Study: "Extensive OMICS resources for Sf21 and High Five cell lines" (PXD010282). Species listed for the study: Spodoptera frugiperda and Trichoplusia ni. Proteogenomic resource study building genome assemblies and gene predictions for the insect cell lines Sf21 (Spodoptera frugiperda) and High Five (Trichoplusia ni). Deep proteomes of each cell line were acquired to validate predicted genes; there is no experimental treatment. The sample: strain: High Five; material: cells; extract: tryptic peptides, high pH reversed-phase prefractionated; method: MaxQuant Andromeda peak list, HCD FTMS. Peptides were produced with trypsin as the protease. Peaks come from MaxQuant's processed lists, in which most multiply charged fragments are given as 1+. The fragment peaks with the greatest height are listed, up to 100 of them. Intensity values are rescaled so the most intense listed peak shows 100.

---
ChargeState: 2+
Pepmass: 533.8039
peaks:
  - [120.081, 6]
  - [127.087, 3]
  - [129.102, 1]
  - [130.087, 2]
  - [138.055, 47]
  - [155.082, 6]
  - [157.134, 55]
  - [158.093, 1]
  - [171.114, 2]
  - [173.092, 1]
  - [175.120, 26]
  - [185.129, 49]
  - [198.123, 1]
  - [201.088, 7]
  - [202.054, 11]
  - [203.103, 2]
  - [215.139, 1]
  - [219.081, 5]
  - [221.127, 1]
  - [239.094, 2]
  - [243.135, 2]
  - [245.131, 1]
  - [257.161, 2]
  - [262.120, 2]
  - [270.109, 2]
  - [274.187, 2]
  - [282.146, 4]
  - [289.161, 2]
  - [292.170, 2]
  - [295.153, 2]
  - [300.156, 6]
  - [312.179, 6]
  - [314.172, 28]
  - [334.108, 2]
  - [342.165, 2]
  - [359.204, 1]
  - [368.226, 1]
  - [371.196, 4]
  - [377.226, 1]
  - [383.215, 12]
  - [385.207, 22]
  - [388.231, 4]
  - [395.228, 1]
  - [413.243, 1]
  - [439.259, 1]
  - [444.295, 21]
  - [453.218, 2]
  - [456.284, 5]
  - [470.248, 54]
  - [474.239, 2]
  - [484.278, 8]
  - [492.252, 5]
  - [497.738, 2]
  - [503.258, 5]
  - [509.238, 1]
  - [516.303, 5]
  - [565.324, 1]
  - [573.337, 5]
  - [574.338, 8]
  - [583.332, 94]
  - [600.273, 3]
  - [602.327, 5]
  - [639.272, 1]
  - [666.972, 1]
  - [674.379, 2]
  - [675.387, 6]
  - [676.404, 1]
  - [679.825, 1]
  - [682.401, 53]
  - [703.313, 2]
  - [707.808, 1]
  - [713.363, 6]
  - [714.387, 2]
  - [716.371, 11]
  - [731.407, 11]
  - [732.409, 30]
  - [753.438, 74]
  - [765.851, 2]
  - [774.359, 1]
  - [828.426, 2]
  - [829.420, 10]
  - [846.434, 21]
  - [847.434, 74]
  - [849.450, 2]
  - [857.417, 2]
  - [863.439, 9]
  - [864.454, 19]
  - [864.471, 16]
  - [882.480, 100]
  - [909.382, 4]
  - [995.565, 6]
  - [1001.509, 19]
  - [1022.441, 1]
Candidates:
#1 ALEAVLSAHR - 99%
Modified residues: none; Calculated mass: 1065.5931 Da; Matched intensity: 61%; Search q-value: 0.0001; Source protein: Interferon-related developmental regulator 1 (LOC113502267, A0A7E5WFT7); Position in protein: 92-101
Labelled peaks: y(1) +R (175.120), y(2) +H (312.179), y(3) +A (383.215), y(4) +S (470.248), y(5) +L (583.332), y(5) 2+ (292.170), y(6) +V (682.401), y(7) +A (753.438), y(7) 2+ (377.226), y(8) +E (882.480), y(9) +L (995.565), b(2) +AL (185.129), b(3) +E (314.172), b(4) +A (385.207), b(5) +V (484.278), y(1)-NH3 (158.093), y(2)-NH3 (295.153), y(4)-NH3 (453.218), y(5)-H2O (565.324), y(8)-H2O (864.471), a(2) (157.134), a(5) (456.284), internal-AV (171.114), internal-EA-CO (173.092), internal-EA (201.088), internal-LE-CO (215.139), internal-LE (243.135), internal-EAV-H2O (282.146), internal-EAV (300.156), internal-LEAV (413.243)